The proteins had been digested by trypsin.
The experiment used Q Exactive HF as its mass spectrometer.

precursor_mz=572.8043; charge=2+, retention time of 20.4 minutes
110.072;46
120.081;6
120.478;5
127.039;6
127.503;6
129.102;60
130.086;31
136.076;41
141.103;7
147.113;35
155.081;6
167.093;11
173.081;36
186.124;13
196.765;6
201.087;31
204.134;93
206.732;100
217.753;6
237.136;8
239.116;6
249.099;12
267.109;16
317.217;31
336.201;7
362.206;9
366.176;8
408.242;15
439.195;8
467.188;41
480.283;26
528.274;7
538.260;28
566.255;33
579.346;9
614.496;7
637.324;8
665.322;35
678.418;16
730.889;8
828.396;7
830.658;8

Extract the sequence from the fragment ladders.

The 2+ precursor ion, m/z 572.8043, has neutral mass 1143.594 Da.

y series, read from the C-terminus, beginning at water plus a proton (19.018):
y1 147.113: +128.095 = K
y2 204.134: +57.021 = G
y3 317.217: +113.083 = L/I
y4 480.283: +163.066 = Y
y5 579.346: +99.063 = V
y6 678.418: +99.072 = V
Step from the final y ion to the whole peptide (MH+): 466.18 = unidentified residues

We read the b series from the N-terminus, starting from a proton (1.007):
b2 201.087: +200.080 = possibly A + E, or C + P (order not shown)
b4 467.188: +266.101 = possibly E + H (order not shown)
b5 566.255: +99.067 = V
b6 665.322: +99.067 = V
b7 828.396: +163.074 = Y
From the final b ion to the full peptide (MH+, water subtracted): 298.19 = unidentified residues

Reading, N- to C-terminus: (200.080 Da)(266.101 Da)VVYLGK (unresolved stretches are given as masses). L is written for L/I.

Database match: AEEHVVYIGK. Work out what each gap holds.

200.080: AE, 200.080 by calculation
266.101: EH, 266.102 by calculation
Its calculated mass is 1143.592 Da, and the precursor gives 1143.594.

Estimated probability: 99%
Assigned peaks: imm H at 110.07 | y1-H2O at 129.10 | y1-NH3 at 130.09 | imm Y at 136.08 | y1 at 147.11 | y2-H2O at 186.12 | b2 at 201.09 | y2 at 204.13 | internal HV at 237.14 | internal EH-CO at 239.12 | internal EH-H2O at 249.10 | internal EH at 267.11 | y3 at 317.22 | internal HVV at 336.20 | internal VVY at 362.21 | internal EHV at 366.18 | y7(2+) at 408.24 | a4 at 439.20 | b4 at 467.19 | y4 at 480.28 | y9-H2O(2+) at 528.27 | a5 at 538.26 | b5 at 566.26 | y5 at 579.35 | b6 at 665.32 | y6 at 678.42 | b7 at 828.40